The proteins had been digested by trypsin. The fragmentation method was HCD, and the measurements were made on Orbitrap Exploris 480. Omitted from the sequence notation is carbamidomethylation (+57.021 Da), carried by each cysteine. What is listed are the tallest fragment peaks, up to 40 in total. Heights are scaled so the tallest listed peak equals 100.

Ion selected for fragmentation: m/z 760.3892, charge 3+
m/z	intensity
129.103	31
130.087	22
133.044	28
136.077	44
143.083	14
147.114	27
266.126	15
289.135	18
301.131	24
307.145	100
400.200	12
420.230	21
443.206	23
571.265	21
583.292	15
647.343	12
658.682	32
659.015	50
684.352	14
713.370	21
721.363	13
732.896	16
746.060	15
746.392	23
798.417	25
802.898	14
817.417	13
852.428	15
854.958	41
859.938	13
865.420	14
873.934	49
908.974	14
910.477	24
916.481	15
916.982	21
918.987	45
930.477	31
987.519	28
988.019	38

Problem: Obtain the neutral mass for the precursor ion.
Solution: Neutral mass: 2278.146 Da; formula: (m/z − 1.00728) × 3.

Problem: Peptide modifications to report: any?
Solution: Yes, it is modified: carbamylation on the N-terminus.

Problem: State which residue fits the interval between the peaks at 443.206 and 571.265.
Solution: Observed difference: 128.059. Matching residue: glutamine (Q). Residue mass: 128.059.

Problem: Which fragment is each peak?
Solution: 147.114 y1 +K, 307.145 y2 +C, 420.230 y3 +L, 732.896 y12++, 798.417 y13++ +M, 854.958 y14++ +L, 918.987 y15++ +Q, 987.519 y16++ +H, 658.682 y16+++, 143.083 b1 +[+43.0058]-V, 443.206 b3 +YH, 571.265 b4 +Q, 684.352 b5 +L, 583.292 b9++, 873.934 b14++, 930.477 b15++ +L, 129.103 y1-H2O, 130.087 y1-NH3, 289.135 y2-H2O, 910.477 y15-NH3++, 865.420 b14-NH3++, 266.126 int HQ, 301.131 int YH, 133.044 Imm-C(cam), 136.077 Imm-Y, 659.015 y16+++ M+1, 988.019 y16++ M+1

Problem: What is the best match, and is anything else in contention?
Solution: [+43.0058]-VYHQLMGHRPQLENLLCK (0.85)